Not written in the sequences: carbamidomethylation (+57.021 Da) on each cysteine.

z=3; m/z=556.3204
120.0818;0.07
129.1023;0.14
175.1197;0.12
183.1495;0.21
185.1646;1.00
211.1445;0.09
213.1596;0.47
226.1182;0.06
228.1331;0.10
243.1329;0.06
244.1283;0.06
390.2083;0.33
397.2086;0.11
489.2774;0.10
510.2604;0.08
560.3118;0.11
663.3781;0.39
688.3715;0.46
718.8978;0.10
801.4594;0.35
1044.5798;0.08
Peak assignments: 175.1197: y1 +R | 390.2083: y4 +GAS | 489.2774: y5 +V | 560.3118: y6 +A | 688.3715: y8 +GA | 801.4594: y9 +L | 1044.5798: y11 +DK | 663.3781: y14 2+ +PLA | 213.1596: b2 +VI | 718.8978: y15-H2O 2+ | 185.1646: a2 | 183.1495: internal PL-CO | 211.1445: internal PL | 228.1331: internal AVG | 243.1329: internal IE | 244.1283: internal DK | 397.2086: internal PLAD
Likeliest peptide: VIEPLADKLGAAVGASR [high, 99%]
Molecular formula: C73H127N21O23
Monoisotopic mass: 1665.9414 Da
Precursor mass error: -1.2 ppm
Share of listed intensity explained: 92%
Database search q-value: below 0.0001
Protein match: Electron transfer flavoprotein subunit alpha (CCNA_00763, A0A0H3C7R1)
Residues: 211-227
Species: Caulobacter vibrioides

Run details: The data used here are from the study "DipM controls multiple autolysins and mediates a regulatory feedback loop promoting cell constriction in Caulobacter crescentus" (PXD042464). The material is from Caulobacter vibrioides. Sample details: strain: NA1000 derivative; material: cells; extract: anti-FLAG co-immunoprecipitation after formaldehyde crosslinking. Digestion of the proteins employed trypsin. Fragment spectra were generated by HCD and measured on Q Exactive Plus.